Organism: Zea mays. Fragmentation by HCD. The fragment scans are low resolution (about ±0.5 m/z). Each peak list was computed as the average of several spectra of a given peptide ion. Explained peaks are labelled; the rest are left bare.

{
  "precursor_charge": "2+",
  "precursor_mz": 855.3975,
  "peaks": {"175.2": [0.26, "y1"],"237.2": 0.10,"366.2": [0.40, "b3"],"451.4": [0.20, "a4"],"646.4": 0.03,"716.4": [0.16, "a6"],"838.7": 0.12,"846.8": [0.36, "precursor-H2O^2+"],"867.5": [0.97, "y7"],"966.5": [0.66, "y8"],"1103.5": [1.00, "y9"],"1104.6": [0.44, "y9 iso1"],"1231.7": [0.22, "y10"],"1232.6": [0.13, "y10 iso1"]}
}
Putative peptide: YSDLQHVTNNFSER (fairly high, 90%)
PTMs: none; Calculated monoisotopic mass: 1708.7805 Da; Bond coverage: 6 of 13; Order not shown by the fragments: Y1-D3, T8-E13